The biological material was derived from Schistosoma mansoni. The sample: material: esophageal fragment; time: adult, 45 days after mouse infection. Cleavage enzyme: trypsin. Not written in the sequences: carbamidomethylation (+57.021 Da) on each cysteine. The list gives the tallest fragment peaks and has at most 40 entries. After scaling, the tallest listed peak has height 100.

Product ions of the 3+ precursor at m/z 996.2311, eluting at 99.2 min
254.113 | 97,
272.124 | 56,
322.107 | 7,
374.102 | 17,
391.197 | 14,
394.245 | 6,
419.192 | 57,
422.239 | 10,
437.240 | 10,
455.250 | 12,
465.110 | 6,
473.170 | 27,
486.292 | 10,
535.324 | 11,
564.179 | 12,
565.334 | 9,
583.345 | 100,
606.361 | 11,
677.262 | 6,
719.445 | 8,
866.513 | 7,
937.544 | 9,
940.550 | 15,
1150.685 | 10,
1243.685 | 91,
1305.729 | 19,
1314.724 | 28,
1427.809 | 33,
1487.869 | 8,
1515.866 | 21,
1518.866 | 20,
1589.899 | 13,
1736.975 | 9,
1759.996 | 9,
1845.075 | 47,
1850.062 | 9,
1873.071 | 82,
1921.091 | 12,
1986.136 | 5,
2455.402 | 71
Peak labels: 486.292 y(4); 583.345 y(5) +P; 940.550 y(8) +PFL; 1150.685 y(10) +PI; 1518.866 y(13) +PRD; 1589.899 y(14) +A; 1736.975 y(15) +F; 1850.062 y(16) +L; 1921.091 y(17) +A; 2455.402 y(22); 272.124 b(2) +[+42.0106]-TQ; 419.192 b(3) +F; 565.334 y(5)-H2O; 254.113 b(2)-H2O; 391.197 a(3); 422.239 internal LPPN; 437.240 internal PPIE; 535.324 internal PPNLL; 606.361 internal PPNLLA
Putative IDs:
- [+42.0106]-TQFLPPNLLALFAPRDPIPFLPPIEK (confidence 0.90)
Molecular formula: C146H224N32O35; Explained intensity: 54%; Bonds covered: 12 of 25; Precursor neutral mass: 2985.671 Da; Residues whose order the peaks leave open: T1-Q2, P5-L9, P14-D16, P17-I18, P19-L21, P23-K26